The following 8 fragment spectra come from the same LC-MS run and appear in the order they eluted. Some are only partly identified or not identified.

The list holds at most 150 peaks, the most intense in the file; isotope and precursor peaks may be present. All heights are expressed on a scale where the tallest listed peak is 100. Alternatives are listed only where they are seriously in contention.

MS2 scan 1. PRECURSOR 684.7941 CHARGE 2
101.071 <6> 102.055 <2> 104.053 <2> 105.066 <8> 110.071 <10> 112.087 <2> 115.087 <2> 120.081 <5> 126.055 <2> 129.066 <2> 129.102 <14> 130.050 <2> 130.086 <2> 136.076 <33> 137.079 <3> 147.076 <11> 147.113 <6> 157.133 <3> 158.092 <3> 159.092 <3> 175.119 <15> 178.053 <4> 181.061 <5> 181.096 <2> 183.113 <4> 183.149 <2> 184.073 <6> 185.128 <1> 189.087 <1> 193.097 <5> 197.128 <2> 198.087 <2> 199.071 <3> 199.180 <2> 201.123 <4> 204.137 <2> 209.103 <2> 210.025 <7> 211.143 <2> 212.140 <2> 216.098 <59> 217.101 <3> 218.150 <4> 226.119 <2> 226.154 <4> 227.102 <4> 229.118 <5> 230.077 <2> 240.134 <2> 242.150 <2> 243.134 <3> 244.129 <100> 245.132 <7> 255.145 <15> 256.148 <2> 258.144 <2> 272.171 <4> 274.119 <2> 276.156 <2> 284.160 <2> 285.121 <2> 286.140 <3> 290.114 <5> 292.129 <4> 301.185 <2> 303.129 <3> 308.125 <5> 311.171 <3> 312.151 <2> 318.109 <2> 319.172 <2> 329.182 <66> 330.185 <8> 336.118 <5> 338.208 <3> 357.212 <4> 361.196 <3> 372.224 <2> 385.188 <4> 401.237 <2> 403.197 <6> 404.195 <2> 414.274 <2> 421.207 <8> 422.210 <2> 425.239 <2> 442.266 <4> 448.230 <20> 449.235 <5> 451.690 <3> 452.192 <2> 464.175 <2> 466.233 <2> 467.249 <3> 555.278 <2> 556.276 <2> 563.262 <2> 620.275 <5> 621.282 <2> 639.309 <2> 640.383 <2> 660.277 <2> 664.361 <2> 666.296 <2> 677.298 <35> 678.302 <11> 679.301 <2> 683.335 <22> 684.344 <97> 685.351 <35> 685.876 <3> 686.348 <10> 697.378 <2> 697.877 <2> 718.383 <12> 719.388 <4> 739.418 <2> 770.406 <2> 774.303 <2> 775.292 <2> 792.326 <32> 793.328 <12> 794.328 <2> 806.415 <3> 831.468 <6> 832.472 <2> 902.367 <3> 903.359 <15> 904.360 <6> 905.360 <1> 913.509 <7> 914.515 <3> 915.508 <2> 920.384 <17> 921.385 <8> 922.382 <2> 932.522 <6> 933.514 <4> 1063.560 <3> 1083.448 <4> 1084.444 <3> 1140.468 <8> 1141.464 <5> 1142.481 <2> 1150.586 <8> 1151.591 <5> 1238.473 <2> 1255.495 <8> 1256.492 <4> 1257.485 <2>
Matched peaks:
y1 +R 175.119
y2 +W 361.196
y3 +S 448.230
y4 +D 563.262
y5 +G 620.275
y6 +G 677.298
y7 +D 792.326
y8 +Q 920.384
y9 +Y 1083.448
y10 +G 1140.468
y11 +N(+0.98) 1255.495
b2 +LN(+0.98) 229.118
b3 +G 286.140
y1-17 158.092
y6-17 660.277
y8-18 902.367
y8-18^2+ 451.690
y11-17 1238.473
a2 201.123
a3 258.144
internal-DGG 230.077
internal-N(+0.98)GY 336.118
internal-N(+0.98)GYQ 464.175
immonium Q 101.071
immonium R-17 112.087
immonium Y 136.076
immonium W 159.092
immonium Y M+1 137.079
y3 M+1 449.235
y8-18^2+ M+1 452.192
y5 M+1 621.282
y6 M+1 678.302
y6 M+2 679.301
y7 M+1 793.328
y7 M+2 794.328
y8 M+1 921.385
y8 M+2 922.382
y9 M+1 1084.444
y10 M+1 1141.464
y11 M+1 1256.492
y11 M+2 1257.485
Best candidate: LN(+0.98)GYQDGGDSWR
Est. probability: 0.99
Neutral mass: 1367.574 Da
Order not shown by the fragments: none

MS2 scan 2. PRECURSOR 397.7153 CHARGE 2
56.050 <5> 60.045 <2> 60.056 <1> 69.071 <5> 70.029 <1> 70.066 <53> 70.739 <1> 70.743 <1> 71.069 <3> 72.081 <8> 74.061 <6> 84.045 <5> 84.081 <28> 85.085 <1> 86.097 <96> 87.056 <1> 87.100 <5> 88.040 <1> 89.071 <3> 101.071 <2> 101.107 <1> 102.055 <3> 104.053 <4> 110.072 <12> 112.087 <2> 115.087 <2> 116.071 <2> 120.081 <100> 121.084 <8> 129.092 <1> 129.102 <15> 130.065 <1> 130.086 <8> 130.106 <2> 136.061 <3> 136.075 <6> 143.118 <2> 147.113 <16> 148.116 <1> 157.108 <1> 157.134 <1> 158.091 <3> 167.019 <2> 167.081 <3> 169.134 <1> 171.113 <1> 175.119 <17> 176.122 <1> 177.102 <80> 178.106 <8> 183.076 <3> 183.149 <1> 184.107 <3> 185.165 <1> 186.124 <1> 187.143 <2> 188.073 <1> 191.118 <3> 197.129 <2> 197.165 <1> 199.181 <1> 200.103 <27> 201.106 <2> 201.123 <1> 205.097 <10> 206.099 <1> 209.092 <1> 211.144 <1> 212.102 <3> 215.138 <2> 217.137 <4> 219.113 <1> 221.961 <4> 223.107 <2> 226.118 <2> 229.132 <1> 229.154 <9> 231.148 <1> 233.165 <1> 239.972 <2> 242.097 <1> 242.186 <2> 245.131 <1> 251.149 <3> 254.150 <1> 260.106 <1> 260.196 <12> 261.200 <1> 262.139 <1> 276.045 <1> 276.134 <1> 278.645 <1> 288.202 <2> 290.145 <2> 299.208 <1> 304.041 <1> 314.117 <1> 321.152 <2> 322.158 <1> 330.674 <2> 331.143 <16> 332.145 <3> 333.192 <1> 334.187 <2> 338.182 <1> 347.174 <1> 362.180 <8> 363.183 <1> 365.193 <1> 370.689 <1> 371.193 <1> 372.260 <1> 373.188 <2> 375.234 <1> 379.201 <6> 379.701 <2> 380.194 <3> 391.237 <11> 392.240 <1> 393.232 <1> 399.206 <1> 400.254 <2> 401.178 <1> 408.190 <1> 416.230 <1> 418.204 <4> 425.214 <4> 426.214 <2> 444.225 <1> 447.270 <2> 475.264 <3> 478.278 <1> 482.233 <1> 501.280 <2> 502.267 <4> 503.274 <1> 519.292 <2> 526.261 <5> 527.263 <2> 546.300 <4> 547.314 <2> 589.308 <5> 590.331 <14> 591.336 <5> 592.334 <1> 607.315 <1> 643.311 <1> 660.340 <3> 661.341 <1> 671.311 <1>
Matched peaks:
y1 +K 147.113
y2 +L 260.196
y3 +M 391.237
y4 +Q 519.292
y5 +A 590.331
b2 +GF 205.097
b3 +A 276.134
y1-18 129.102
y1-17 130.086
y2-18 242.186
y4-17 502.267
a2 177.102
internal-FA-28 191.118
internal-AQ 200.103
internal-ML-28 217.137
internal-FA 219.113
internal-ML 245.131
internal-QM 260.106
internal-AQM 331.143
internal-QML 373.188
internal-AQML 444.225
immonium Q-17 84.045
immonium K-17 84.081
immonium L/I 86.097
immonium Q 101.071
immonium K 101.107
immonium M 104.053
immonium F 120.081
immonium K-17 M+1 85.085
immonium L/I M+1 87.100
immonium F M+1 121.084
y1-18 M+1 130.106
y1 M+1 148.116
a2 M+1 178.106
internal-AQ M+1 201.106
b2 M+1 206.099
y2 M+1 261.200
internal-AQM M+1 332.145
y3 M+1 392.240
y4-17 M+1 503.274
y5 M+1 591.336
y5 M+2 592.334
Best candidate: GFAQMLK
Est. probability: 0.60
Neutral mass: 793.416 Da

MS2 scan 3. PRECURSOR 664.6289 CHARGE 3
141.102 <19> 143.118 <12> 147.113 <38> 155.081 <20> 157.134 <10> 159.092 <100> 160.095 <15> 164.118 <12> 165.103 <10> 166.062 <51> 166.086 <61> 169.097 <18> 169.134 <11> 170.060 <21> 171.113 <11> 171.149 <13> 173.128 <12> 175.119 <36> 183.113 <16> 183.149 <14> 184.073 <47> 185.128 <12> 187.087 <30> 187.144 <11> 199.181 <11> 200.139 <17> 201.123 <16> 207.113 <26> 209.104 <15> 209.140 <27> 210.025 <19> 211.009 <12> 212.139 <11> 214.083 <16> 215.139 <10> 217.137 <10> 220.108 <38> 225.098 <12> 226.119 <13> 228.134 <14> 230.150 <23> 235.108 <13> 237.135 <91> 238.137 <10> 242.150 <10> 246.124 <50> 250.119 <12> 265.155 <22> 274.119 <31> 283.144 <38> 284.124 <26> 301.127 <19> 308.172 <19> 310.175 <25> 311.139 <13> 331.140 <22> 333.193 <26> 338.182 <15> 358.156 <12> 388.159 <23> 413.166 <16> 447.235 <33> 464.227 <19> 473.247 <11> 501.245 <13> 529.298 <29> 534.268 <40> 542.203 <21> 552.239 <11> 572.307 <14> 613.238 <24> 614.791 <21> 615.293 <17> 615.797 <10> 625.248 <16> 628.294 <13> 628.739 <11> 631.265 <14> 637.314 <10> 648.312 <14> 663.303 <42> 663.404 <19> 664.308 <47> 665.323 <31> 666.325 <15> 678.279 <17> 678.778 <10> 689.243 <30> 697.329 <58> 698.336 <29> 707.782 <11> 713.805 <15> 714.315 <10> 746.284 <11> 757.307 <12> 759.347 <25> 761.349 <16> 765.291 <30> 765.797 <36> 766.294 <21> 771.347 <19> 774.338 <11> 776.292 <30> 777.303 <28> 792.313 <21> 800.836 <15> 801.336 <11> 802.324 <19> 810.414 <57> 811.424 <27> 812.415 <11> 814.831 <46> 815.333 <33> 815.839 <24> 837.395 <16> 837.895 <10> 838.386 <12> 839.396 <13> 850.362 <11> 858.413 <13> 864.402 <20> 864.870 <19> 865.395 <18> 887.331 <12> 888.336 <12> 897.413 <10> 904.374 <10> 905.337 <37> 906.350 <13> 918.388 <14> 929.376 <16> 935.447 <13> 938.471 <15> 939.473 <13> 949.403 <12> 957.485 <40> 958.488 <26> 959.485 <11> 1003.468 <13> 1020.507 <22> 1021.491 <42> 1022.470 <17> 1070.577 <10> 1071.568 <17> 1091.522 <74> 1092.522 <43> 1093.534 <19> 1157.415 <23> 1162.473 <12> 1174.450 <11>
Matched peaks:
y1 +F 166.086
y2 +V 265.155
b2 +SW 274.119
b3 +G 331.140
b5 +YH 631.265
b6 +D 746.284
b9 +C(+57.02)NH 1157.415
b11^2+ +KE 707.782
b12^2+ +D 765.291
b13^2+ +V 814.831
y10-18^2+ 614.791
a2 246.124
immonium W 159.092
immonium W M+1 160.095
y10-18^2+ M+1 615.293
y10-18^2+ M+2 615.797
b12^2+ M+1 765.797
b12^2+ M+2 766.294
b13^2+ M+1 815.333
b13^2+ M+2 815.839
Best candidate: SWGYHDC(+57.02)NHKEDVVVF
Est. probability: 0.85
Neutral mass: 1990.865 Da
Order not shown by the fragments: S1-W2, Y4-H5, C7-H9, K10-E11

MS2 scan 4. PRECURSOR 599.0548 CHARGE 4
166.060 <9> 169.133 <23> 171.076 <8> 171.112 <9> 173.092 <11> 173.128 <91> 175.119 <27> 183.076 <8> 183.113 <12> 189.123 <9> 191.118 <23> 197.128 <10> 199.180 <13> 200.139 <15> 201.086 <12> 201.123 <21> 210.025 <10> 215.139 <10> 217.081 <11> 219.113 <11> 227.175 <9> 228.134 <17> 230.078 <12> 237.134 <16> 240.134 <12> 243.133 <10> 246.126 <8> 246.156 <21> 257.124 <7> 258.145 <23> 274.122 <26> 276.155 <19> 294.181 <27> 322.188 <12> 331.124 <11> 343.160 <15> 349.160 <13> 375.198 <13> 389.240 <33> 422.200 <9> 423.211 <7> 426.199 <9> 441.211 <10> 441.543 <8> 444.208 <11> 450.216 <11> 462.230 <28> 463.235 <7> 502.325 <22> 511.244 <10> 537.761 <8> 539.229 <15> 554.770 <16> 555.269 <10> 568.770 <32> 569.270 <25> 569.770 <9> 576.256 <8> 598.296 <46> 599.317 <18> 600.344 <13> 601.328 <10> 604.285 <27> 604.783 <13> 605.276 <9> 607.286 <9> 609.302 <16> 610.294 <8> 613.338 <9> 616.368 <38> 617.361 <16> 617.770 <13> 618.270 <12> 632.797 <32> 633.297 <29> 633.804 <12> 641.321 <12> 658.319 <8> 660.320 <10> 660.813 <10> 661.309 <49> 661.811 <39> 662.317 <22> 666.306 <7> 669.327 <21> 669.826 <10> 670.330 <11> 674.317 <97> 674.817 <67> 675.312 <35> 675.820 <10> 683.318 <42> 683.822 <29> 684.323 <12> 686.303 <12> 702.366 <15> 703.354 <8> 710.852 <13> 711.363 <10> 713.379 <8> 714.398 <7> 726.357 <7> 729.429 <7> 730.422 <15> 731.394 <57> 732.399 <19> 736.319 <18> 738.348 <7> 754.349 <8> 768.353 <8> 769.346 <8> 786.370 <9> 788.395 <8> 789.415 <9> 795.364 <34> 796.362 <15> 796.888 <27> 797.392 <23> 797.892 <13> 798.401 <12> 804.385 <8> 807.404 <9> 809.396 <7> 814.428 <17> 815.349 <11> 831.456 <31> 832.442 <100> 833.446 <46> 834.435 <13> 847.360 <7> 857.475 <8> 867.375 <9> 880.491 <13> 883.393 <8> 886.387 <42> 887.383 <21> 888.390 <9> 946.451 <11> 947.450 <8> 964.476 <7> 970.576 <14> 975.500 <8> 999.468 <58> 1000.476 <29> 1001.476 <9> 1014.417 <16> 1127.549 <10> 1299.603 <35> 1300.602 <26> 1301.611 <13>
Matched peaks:
y2 +EK 276.155
y3 +L 389.240
y4 +L 502.325
y5 +N 616.368
y6 +N(+0.98) 731.394
y7 +T 832.442
b2 +LC(+57.02) 274.122
b4 +QH 539.229
b5 +F 686.303
b6 +E 815.349
b7 +A 886.387
b8 +L 999.468
b9^2+ +H 568.770
b10^2+ +A 604.285
b11^2+ +G 632.797
b11^3+ 422.200
b12^2+ +T 683.318
b17^2+ 946.451
y2-18 258.145
y6-18 713.379
y7-18 814.428
b12-18^2+ 674.317
a2 246.126
a4 511.244
p^3+ 798.401
internal-ALH 322.188
internal-TN(+0.98)N 331.124
internal-N(+0.98)NL 343.160
internal-TN(+0.98)NL 444.208
b9^2+ M+1 569.270
b9^2+ M+2 569.770
b10^2+ M+1 604.783
b11^2+ M+1 633.297
b11^2+ M+2 633.804
b12-18^2+ M+1 674.817
b12^2+ M+1 683.822
b12^2+ M+2 684.323
y6 M+1 732.399
y7 M+1 833.446
b7 M+1 887.383
b7 M+2 888.390
b8 M+1 1000.476
b8 M+2 1001.476
Best candidate: LC(+57.02)QHFEALHAGTPVTN(+0.98)NLLEK
Est. probability: 0.95
Neutral mass: 2392.190 Da
Order not shown by the fragments: L1-C2, Q3-H4, P13-V14, E20-K21

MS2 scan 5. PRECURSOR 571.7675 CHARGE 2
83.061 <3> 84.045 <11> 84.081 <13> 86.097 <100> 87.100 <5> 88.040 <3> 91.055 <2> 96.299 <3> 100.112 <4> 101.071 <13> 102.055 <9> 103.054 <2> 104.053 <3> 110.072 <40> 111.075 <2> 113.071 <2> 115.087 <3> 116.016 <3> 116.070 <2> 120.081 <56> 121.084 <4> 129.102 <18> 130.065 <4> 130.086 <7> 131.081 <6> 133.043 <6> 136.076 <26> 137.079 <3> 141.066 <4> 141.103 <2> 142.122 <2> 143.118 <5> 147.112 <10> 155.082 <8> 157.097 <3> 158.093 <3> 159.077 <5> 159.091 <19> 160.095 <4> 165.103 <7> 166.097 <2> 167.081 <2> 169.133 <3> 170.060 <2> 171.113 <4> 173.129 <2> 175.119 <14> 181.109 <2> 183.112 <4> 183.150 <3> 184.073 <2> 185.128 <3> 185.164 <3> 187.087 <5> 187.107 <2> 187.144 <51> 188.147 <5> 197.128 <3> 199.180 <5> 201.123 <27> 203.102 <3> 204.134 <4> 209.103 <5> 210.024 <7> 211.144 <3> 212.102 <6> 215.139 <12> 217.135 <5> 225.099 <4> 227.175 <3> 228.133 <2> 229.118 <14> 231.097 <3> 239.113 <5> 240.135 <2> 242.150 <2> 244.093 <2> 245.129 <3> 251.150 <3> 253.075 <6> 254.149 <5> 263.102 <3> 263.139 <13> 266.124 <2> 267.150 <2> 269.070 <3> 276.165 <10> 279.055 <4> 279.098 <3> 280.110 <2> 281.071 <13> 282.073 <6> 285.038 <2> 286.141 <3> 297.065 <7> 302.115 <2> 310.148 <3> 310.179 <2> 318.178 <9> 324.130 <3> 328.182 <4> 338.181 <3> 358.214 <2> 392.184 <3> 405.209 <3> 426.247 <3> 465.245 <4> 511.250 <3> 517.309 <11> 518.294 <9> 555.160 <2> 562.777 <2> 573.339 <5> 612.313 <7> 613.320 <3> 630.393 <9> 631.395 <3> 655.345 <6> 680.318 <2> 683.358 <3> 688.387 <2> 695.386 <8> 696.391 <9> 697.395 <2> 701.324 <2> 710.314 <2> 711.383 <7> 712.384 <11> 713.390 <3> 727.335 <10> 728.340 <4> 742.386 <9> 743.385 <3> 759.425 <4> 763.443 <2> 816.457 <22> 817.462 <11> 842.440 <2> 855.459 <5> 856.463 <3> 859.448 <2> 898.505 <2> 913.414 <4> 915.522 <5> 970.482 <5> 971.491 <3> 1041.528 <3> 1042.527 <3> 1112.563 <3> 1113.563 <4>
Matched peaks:
y1 +K 147.112
y2 +G 204.134
y3 +N 318.178
y4 +F 465.245
y5 +F 612.313
y6 +D 727.335
y7 +W 913.414
b2 +AS 159.077
y1-18 129.102
y1-17 130.086
y2-17 187.107
y6-17 710.314
b2-18 141.066
b3-18 212.102
a2 131.081
immonium K-17 84.081
immonium D 88.040
immonium F 120.081
immonium W 159.091
immonium F M+1 121.084
immonium W M+1 160.095
y5 M+1 613.320
y6 M+1 728.340
Best candidate: ASAWDFFNGK
Est. probability: 0.98
Neutral mass: 1141.520 Da
Order not shown by the fragments: A1-S2

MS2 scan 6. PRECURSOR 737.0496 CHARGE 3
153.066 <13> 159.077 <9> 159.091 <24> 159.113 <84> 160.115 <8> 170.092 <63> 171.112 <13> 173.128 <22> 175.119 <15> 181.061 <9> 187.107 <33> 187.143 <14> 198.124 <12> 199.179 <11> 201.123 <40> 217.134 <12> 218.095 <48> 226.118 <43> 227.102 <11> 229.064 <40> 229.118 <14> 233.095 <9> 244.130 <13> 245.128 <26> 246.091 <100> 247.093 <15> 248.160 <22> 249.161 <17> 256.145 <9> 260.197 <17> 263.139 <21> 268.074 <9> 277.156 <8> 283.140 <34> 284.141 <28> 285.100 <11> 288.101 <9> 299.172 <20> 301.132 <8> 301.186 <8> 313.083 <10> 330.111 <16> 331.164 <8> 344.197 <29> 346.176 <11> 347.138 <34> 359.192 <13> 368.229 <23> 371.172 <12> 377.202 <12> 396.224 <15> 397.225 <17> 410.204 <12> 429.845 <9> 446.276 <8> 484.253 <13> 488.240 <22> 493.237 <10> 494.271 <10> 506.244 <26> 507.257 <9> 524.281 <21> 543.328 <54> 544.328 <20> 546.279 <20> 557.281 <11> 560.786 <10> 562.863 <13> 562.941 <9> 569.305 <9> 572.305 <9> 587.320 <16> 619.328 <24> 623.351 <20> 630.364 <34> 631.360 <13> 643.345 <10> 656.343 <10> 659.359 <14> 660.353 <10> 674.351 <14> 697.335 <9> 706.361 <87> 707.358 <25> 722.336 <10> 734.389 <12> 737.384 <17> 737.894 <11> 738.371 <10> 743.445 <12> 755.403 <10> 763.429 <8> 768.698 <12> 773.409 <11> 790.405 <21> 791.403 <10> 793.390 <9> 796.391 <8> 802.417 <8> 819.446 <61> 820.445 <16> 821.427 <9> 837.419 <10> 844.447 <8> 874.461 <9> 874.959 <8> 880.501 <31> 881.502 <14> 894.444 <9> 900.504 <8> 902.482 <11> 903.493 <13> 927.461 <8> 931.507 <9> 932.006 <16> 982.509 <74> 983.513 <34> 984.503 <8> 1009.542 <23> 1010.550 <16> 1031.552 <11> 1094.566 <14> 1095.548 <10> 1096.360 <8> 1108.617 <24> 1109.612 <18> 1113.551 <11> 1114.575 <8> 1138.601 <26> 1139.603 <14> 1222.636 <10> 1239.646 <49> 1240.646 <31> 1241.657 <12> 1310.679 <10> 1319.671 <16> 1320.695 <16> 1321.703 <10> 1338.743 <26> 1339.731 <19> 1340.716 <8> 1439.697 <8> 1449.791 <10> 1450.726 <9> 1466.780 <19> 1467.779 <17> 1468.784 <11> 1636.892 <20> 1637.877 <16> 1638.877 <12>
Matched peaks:
y2 +IK 260.197
y3 +W 446.276
y4 +P 543.328
y5 +S 630.364
y6 +L 743.445
y7 +H 880.501
y8 +E 1009.542
y9 +V 1108.617
y10 +M 1239.646
y11 +V 1338.743
y12 +Q 1466.780
y14 +GL 1636.892
y16^2+ +PQ 931.507
b2 +NM 246.091
b3 +T 347.138
y10-17 1222.636
y11-18 1320.695
y15-17^2+ 874.461
b2-17 229.064
b3-17 330.111
a2 218.095
internal-PQG 283.140
internal-QGL 299.172
internal-SPW 371.172
internal-PQGL 396.224
internal-PWI 397.225
internal-LSPW 484.253
internal-PQGLQ 524.281
internal-PQGLQV 623.351
immonium W 159.091
b2 M+1 247.093
y4 M+1 544.328
y15-17^2+ M+1 874.959
y7 M+1 881.502
y16^2+ M+1 932.006
y8 M+1 1010.550
y9 M+1 1109.612
y10 M+1 1240.646
y10 M+2 1241.657
y11-18 M+1 1321.703
y12 M+1 1467.779
y12 M+2 1468.784
Best candidate: NMTPQGLQVMVEHLSPWIK at M+1
Est. probability: 0.95
Neutral mass: 2208.127 Da (M+1 peak)
Order not shown by the fragments: N1-M2, P4-Q5, G6-L7, I18-K19

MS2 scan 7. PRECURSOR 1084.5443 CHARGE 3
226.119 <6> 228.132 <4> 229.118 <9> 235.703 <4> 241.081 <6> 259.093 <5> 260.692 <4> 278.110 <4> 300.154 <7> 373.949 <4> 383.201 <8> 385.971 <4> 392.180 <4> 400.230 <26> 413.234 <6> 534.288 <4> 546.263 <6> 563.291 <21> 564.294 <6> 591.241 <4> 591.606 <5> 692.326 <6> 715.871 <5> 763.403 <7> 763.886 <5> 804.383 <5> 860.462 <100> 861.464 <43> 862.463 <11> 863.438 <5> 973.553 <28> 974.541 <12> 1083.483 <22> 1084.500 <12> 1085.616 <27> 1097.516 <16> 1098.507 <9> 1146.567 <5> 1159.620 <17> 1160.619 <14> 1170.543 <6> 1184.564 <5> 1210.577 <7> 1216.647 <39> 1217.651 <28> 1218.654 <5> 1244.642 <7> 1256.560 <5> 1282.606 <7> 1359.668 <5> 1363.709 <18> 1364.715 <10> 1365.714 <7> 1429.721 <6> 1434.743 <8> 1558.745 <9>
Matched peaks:
y3 +PQR 400.230
y4 +Y 563.291
y6 +SI 763.403
y7 +P 860.462
y8 +L 973.553
y9 +W 1159.620
y10 +G 1216.647
y11 +F 1363.709
y12 +A 1434.743
b2 +LD 229.118
b4 +LA 413.234
b11 1244.642
b13 +NA 1429.721
b14 +E 1558.745
y3-17 383.201
y4-17 546.263
internal-PQ 226.119
internal-EE-18 241.081
internal-EE 259.093
internal-DLA 300.154
y4 M+1 564.294
y7 M+1 861.464
y7 M+2 862.463
y9 M+1 1160.619
y10 M+1 1217.651
y10 M+2 1218.654
y11 M+1 1364.715
y11 M+2 1365.714
Best candidate: LDLAADKIEQFNAEEEAFGWLPSIYPQR at M+1
Est. probability: 0.98
Neutral mass: 3250.611 Da (M+1 peak)
Order not shown by the fragments: L1-D2, L3-A4, A5-F11, N12-A13, S23-I24, P26-R28

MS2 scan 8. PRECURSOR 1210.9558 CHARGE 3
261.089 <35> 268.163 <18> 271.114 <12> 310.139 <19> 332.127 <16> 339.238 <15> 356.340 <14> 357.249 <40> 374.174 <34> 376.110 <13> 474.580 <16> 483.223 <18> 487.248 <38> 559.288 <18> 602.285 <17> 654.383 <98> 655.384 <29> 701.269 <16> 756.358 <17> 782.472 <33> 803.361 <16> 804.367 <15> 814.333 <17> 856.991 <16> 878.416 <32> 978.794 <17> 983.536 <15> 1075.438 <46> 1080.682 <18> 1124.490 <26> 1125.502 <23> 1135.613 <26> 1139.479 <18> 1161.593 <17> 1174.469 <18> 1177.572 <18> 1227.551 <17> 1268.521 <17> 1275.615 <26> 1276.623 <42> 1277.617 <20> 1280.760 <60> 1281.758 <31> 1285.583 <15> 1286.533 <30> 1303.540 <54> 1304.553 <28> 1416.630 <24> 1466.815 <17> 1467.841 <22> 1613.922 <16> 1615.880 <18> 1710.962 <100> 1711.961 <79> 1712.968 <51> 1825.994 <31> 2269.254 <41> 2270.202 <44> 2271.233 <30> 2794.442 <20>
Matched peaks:
y3 +PIK 357.249
y6 +PAE 654.383
y7 +K 782.472
y13 1280.760
y14 +W 1466.815
y15 +F 1613.922
y16 +P 1710.962
y21 2269.254
b3 +LME 374.174
y3-18 339.238
internal-PSFLN 559.288
y6 M+1 655.384
y13 M+1 1281.758
y16 M+1 1711.961
y16 M+2 1712.968
Best candidate: LMEMEVAEAEVQPSFLNPFWGGSALLKPAEPIK at M+2
Est. probability: 0.70
Competing matches: LMEMEVAEAEVQPSFLN(+0.98)PFWGGSALLKPAEPIK at M+1, 0.20
The extra dalton could be deamidation or an isotope peak.
Neutral mass: 3629.846 Da (M+2 peak)

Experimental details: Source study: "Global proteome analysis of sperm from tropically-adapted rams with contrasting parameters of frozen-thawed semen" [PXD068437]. The sample analysed here came from Ovis aries. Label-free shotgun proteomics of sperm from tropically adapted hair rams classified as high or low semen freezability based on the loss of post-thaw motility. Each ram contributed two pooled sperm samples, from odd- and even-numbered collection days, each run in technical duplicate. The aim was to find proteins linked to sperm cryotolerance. Experimental condition: strain: hair sheep. Proteolytic enzyme: trypsin. The mass spectrometer was Q Exactive Plus.